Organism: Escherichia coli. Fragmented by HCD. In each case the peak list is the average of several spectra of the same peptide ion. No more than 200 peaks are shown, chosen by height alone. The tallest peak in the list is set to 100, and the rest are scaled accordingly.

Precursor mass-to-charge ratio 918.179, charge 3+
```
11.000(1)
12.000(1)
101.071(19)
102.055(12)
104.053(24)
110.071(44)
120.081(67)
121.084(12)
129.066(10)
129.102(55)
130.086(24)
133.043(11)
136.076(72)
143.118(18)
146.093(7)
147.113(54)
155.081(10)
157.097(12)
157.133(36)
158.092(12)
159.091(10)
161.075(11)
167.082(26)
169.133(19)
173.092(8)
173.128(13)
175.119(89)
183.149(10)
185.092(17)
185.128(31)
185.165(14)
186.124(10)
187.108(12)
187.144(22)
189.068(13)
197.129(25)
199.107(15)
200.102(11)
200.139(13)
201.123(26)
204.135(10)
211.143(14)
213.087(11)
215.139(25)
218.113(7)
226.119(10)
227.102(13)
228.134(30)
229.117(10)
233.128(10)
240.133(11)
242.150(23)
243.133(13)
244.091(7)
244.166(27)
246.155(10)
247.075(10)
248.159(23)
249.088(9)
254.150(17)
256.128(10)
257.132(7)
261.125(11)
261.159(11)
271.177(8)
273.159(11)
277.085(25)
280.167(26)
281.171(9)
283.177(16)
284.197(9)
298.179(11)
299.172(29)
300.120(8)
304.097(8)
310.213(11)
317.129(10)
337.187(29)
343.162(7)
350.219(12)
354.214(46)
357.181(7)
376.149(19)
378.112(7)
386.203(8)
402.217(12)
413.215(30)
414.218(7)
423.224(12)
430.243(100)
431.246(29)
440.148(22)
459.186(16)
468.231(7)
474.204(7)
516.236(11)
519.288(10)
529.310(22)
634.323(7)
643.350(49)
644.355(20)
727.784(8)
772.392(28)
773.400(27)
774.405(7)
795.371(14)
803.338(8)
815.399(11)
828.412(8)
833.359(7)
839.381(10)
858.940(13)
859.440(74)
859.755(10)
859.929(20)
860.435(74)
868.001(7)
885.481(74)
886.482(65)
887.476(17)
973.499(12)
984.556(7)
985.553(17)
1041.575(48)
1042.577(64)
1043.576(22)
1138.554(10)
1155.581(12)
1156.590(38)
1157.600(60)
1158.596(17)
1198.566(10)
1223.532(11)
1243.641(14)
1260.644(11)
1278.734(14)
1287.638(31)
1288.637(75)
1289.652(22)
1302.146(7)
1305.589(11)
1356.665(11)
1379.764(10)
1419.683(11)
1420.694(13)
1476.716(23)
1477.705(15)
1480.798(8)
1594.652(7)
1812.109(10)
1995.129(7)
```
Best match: KITVVPILRAGLGM[+15.9949]MDGVLENVPSAR [0.80] / KITVVPILRAGLGMM[+15.9949]DGVLENVPSAR [0.10]
Localization is not certain.
Organism: Escherichia coli
Matched peaks, assuming the first: E immonium = 102.055; M immonium = 104.053; y1-NH3+ = 158.092; y1+ = 175.119; int GLG = 228.134; int AGL = 242.150; y2+ = 246.155; int PSA = 256.128; int AGLG = 299.172; int MDG = 304.097; int VPI = 310.213; int ENV = 343.162; int LEN = 357.181; y4-NH3+ = 413.215; y4-NH3+ isotope = 414.218; y4+ = 430.243; y4+ isotope = 431.246; y5+ = 529.310; y6+ = 643.350; y6+ isotope = 644.355; y7+ = 772.392; y7+ isotope = 773.400; y7+ 2nd isotope = 774.405; y8+ = 885.481; y8+ isotope = 886.482; y8+ 2nd isotope = 887.476; y9+ = 984.556; y10+ = 1041.575; y11+ = 1156.590; y12+ = 1287.638